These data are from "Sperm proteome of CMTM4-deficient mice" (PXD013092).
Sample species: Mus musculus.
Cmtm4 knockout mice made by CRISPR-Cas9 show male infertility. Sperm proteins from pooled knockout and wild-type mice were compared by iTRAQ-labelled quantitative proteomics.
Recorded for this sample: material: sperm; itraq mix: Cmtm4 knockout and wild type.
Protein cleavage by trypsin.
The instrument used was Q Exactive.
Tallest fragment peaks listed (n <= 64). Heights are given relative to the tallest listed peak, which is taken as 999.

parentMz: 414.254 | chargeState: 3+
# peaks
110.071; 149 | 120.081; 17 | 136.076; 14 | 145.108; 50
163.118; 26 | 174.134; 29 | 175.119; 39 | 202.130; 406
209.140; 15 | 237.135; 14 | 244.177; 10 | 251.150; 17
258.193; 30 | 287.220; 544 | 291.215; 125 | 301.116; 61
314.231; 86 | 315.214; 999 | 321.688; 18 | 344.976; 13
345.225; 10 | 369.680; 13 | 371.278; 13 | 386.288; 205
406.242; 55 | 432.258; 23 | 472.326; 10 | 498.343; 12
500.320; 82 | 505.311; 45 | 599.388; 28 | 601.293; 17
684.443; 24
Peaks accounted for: imm. H 110.071, whole tag 145.108, b1 258.193, y1 291.215, y4²⁺ 321.688, b2 371.278, y2 406.242, a3 472.326, b3 500.320, y3 505.311, b4 599.388
Peptide: (itraq4)-ILEVHVDK(itraq4) (prob. 99%)
Explained intensity: 19%; Bond coverage: 7 of 7; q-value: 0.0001; From protein: DnaJ homolog subfamily A member 2 (Dnaja2, Q9QYJ0); Location: 216-223